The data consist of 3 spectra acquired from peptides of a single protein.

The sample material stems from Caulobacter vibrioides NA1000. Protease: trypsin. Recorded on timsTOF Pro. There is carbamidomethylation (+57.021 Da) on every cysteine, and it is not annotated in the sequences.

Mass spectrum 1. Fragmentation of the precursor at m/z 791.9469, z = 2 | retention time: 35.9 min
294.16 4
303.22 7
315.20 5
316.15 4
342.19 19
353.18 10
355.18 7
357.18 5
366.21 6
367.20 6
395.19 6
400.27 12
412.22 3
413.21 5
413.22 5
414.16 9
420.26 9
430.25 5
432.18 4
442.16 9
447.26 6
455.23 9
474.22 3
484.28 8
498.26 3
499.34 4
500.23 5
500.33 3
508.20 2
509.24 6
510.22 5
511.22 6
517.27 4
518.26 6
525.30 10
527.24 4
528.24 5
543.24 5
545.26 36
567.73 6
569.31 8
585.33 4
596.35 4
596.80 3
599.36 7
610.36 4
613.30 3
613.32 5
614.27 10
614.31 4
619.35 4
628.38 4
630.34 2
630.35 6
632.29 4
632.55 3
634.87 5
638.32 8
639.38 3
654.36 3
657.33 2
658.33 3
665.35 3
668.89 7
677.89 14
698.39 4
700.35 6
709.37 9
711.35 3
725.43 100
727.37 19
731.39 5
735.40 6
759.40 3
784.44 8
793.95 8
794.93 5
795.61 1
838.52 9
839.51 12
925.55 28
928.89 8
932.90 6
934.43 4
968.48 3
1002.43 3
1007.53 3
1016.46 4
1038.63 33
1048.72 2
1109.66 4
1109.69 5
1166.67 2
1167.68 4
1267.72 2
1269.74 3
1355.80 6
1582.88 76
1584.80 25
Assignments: 303.22 = y2 | 316.15 = b3 | 400.27 = y3 | 474.22 = b5 | 499.34 = y4 | 527.24 = b6-H2O | 545.26 = b6 | 610.36 = y5-H2O | 628.38 = y5 | 658.33 = b7 | 668.89 = y13-H2O^2 | 677.89 = y13^2 | 725.43 = y6 | 727.37 = b8-H2O | 735.40 = y14^2 | 838.52 = y7 | 925.55 = y8 | 1038.63 = y9 | 1109.66 = y10 | 1166.67 = y11 | 1267.72 = y12 | 1582.88 = p
What it could be: {"IDSTGALSLPEVPKR": "99%"}

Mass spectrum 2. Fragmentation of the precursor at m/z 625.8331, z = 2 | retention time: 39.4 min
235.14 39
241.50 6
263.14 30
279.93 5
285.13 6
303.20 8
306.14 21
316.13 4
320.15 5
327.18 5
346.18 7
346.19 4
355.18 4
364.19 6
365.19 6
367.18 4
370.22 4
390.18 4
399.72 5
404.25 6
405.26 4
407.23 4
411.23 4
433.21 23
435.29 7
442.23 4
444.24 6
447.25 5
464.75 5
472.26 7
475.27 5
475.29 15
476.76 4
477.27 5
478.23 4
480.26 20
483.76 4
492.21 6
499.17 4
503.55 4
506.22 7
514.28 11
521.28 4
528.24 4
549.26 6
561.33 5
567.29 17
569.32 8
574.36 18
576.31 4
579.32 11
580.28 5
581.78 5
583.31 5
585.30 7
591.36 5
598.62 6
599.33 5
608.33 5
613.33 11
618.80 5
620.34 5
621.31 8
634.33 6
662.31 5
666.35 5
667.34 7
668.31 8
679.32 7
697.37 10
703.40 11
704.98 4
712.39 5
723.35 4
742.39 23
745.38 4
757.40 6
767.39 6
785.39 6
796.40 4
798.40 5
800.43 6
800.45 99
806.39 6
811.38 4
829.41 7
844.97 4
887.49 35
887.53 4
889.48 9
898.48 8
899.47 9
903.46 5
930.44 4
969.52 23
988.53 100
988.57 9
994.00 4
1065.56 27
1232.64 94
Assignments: 235.14 = a2 | 263.14 = b2 | 303.20 = y3 | 346.18 = b3-H2O | 364.19 = b3 | 404.25 = y4 | 433.21 = b4-H2O | 444.24 = y9^2 | 475.29 = y5 | 567.29 = y11-H2O^2 | 574.36 = y6 | 576.31 = y11^2 | 703.40 = y7 | 800.45 = y8 | 829.41 = b8-H2O | 887.49 = y9 | 930.44 = b9-H2O | 988.53 = y10
What it could be: {"VYTSPEVATVGK": "99%"}

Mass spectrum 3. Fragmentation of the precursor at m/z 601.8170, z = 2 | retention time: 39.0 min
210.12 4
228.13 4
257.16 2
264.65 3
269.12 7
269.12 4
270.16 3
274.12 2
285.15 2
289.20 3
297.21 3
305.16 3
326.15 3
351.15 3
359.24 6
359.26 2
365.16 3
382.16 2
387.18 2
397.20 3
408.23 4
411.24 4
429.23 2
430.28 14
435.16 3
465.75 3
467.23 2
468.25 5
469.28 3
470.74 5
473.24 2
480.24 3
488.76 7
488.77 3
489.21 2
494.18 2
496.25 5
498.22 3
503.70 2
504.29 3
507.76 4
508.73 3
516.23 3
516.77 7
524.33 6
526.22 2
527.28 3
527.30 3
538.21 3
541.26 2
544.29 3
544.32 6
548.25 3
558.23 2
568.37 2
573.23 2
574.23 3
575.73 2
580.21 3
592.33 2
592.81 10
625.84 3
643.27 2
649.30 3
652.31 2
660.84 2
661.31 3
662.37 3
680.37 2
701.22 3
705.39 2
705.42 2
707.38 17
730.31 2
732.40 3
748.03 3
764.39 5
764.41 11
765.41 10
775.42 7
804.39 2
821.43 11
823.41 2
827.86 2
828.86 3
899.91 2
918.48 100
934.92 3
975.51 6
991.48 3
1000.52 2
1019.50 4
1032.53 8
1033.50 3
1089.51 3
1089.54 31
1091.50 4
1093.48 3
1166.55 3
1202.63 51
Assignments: 210.12 = b3-H2O | 228.13 = b3 | 257.16 = a4 | 269.12 = int. GGGP | 285.15 = b4 | 359.24 = y3 | 430.28 = y4 | 489.21 = int. PGGYN | 496.25 = b7 | 516.77 = y11^2 | 527.30 = y5-NH3 | 544.32 = y5 | 592.81 = p-H2O^2 | 707.38 = y6 | 764.41 = y7 | 804.39 = y8-NH3 | 821.43 = y8 | 918.48 = y9 | 975.51 = y10 | 1032.53 = y11 | 1089.54 = y12 | 1202.63 = p
What it could be: {"IGGGPGGYNAAIR": "99%"}

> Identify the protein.
Dihydrolipoyl dehydrogenase (CCNA_00346, A0A0H3C3C8).

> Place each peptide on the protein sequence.
IGGGPGGYNAAIR (9-21), IDSTGALSLPEVPKR (162-176), VYTSPEVATVGK (351-362).

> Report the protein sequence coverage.
Of 466 residues, they cover 40 (9%).